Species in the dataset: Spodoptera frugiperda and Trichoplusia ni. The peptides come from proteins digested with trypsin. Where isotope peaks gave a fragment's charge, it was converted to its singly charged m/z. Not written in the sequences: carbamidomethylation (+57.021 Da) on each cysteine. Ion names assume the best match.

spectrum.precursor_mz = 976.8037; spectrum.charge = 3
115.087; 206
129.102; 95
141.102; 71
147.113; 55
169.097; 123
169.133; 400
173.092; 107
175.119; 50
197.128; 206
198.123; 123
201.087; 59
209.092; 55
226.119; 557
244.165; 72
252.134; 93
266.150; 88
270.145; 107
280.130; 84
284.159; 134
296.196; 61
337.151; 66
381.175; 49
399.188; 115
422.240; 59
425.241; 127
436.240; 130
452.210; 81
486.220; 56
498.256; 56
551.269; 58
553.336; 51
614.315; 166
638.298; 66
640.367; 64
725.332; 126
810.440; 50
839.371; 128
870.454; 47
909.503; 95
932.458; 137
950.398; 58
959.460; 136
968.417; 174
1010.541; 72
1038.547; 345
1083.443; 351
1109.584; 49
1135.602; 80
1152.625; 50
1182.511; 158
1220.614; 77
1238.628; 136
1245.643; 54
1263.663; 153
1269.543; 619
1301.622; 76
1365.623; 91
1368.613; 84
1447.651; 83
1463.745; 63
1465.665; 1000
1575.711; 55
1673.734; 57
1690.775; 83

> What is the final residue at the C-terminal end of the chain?
K = lysine.

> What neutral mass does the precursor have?
From (m/z − 1.00728) × 3 we get 2927.389 Da.

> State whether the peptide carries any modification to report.
Modifications to report: none.

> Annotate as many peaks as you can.
y1-H2O: 129.102
AP-CO internal: 141.102
y1: 147.113
AP internal: 169.097
PV-CO internal: 169.133
a2: 173.092
PV internal: 197.128
PQ-CO internal: 198.123
b2: 201.087
PQ internal: 226.119
PVS-H2O internal: 266.150
a3: 270.145
b3-H2O: 280.130
PVS internal: 284.159
PVV internal: 296.196
b8-NH3 2+: 399.188
PQPV internal: 422.240
PVVE internal: 425.241
y4: 436.240
b5-H2O: 452.210
PATES internal: 486.220
PVSVD internal: 498.256
y5: 551.269
PATESK internal: 614.315
y6: 638.298
y7: 725.332
y8: 839.371
y9-H2O: 950.398
y9: 968.417
y10: 1083.443
b11: 1109.584
y11: 1182.511
b12-H2O: 1220.614
b12: 1238.628
y12: 1269.543
y13: 1368.613
y14-H2O: 1447.651
b14: 1463.745
y14: 1465.665
y15-H2O: 1575.711
y16: 1690.775

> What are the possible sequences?
EAPATESKPVVEPQPVSVDENSSDSTTK [near certain, 98%]

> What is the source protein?
Serine/threonine-protein phosphatase 4 regulatory subunit 2 (LOC118267653, A0A9R0EIX6, Spodoptera frugiperda), residues 324 to 351; number of other genes with the same peptide: 1.

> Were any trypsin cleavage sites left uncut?
The peptide contains none.

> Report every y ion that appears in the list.
y1, y4, y5, y6, y7, y8, y9, y10, y11, y12, y13, y14 and y16.

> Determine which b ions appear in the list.
b2, b11, b12 and b14.